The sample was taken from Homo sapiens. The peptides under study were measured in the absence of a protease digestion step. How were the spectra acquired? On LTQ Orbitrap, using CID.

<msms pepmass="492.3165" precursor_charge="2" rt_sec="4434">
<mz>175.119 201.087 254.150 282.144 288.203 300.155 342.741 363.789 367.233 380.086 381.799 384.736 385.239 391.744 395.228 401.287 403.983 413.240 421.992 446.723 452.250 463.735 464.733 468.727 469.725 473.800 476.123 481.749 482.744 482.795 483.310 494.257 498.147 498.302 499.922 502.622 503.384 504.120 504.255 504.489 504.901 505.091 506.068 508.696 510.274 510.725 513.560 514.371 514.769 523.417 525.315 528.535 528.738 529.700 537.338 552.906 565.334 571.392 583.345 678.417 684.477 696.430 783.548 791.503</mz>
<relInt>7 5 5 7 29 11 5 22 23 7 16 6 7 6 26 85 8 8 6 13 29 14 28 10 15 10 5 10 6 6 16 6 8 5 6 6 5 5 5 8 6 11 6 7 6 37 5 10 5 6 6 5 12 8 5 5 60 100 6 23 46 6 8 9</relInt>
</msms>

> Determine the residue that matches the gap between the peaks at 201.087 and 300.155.
Gap of 99.068 observed, consistent with residue mass 99.068 for valine (V).

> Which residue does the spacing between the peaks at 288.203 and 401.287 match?
The separation is 113.084, consistent with leucine or isoleucine (L/I) at residue mass 113.084.

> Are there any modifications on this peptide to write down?
None to report.

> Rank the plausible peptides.
- AEVLGLILR	very likely
- EAVLGLILR	long shot

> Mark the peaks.
mz,ion
175.119,y1
288.203,y2
401.287,y3
514.371,y4
571.392,y5
684.477,y6
342.741,y6++
783.548,y7
201.087,b2
300.155,b3
413.240,b4
583.345,b6
696.430,b7
282.144,b3-H2O
395.228,b4-H2O
452.250,b5-H2O
565.334,b6-H2O
678.417,b7-H2O
791.503,b8-H2O
483.310,precursor-H2O++

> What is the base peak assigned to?
For m/z 571.392, the assignment is y5: the last 5 residues (GLILR), charge 1+.

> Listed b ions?
b2, b3, b4, b6 and b7.

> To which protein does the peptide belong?
DNA-dependent protein kinase catalytic subunit (PRKDC, P78527), residues 2320 to 2328.

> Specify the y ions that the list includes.
y1, y2, y3, y4, y5, y6 and y7.